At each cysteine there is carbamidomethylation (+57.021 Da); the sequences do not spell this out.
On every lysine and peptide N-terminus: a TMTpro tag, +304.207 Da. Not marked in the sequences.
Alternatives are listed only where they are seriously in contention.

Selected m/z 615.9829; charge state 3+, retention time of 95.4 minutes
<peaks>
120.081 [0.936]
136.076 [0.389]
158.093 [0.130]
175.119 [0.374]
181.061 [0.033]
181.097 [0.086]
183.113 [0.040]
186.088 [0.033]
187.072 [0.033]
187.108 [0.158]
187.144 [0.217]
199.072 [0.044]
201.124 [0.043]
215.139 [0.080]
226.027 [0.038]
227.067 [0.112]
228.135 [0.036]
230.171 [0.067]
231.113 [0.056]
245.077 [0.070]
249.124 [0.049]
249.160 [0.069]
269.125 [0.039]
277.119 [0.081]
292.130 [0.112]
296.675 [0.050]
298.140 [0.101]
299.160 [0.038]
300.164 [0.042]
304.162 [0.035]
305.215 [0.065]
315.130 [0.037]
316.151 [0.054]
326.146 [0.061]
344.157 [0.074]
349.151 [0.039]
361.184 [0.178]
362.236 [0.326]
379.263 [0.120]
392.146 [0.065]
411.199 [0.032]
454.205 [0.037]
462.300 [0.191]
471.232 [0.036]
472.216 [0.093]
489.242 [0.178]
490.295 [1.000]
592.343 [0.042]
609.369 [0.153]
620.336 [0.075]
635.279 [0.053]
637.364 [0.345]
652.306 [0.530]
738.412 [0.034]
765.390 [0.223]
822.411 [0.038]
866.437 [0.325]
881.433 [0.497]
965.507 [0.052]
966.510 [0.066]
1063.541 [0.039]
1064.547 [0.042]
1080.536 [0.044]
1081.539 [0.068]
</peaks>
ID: GQFEDVTLYQGER - 99%
Modifications: only the fixed ones; Calculated monoisotopic mass: 1844.9229 Da; Precursor mass error: +2.1 ppm; Intensity explained: 87%; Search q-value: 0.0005; Observed mass: 1844.927 Da
Fragment ions: {"F immonium": 120.081, "Y immonium": 136.076, "y1-NH3": 158.093, "y1": 175.119, "y3++": 181.097, "int VT-H2O": 183.113, "int QG": 186.088, "int GE": 187.072, "int TL-CO": 187.144, "int VT": 201.124, "int TL": 215.139, "int ED-H2O": 227.067, "int ED": 245.077, "int FE-CO": 249.124, "int FE": 277.119, "int YQ": 292.130, "int DVT-H2O": 298.140, "y2": 304.162, "tag ion": 305.215, "int QGE": 315.130, "int DVT": 316.151, "y3-NH3": 344.157, "int YQG": 349.151, "y3": 361.184, "b1": 362.236, "int FED": 392.146, "a2": 462.300, "y4-H2O": 471.232, "y4-NH3": 472.216, "y4": 489.242, "b2": 490.295, "a3": 609.369, "b3-NH3": 620.336, "y5-NH3": 635.279, "b3": 637.364, "y5": 652.306, "y6": 765.390, "y7": 866.437, "b5": 881.433, "y8": 965.507, "b7-H2O": 1063.541, "b7-H2O isotope": 1064.547, "y9": 1080.536}

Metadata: Sample species: Rattus norvegicus. Recorded for this sample: material: whole brain. Digest: trypsin. The measurements used Orbitrap Fusion as the mass spectrometer and HCD for fragmentation.